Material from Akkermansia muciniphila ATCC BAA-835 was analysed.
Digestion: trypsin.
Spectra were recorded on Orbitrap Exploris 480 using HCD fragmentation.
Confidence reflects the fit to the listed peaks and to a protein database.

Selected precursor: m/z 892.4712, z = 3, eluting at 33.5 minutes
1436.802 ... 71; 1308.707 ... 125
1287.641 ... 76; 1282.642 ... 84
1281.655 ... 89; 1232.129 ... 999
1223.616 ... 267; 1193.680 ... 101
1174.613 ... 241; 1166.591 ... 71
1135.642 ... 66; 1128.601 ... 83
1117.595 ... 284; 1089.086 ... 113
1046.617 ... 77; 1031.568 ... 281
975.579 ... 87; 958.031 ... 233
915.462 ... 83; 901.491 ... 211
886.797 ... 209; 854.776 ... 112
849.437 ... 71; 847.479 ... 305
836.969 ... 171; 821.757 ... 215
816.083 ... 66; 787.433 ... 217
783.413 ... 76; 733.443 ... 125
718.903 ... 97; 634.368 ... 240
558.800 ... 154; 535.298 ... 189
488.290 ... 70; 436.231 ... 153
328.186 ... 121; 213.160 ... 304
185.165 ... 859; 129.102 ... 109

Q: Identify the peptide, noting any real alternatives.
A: LVDNGDFLEVHKDFAKNVVVGFGR
ID confidence: 99%

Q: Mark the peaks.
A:
- 1232.13: y22++
- 185.17: a2+
- 847.48: y8+
- 213.16: b2+
- 1117.60: y20++
- 1031.57: y18++
- 1223.62: y22-NH3++
- 1174.61: y21++
- 634.37: y6+
- 958.03: y17++
- 787.43: y14++
- 821.76: y22+++
- 901.49: y16++
- 886.80: prec-NH3+++
- 535.30: y5+
- 836.97: y15++
- 436.23: y4+
- 1308.71: y12+
- 733.44: y7+
- 328.19: b3+
- 1089.09: y19++
- 854.78: y23+++
- 1193.68: y11+
- 718.90: y13++
- 1281.66: y23++
- 975.58: y9+
- 1046.62: y10+
- 783.41: y21+++
- 1436.80: y13+
- 488.29: y9++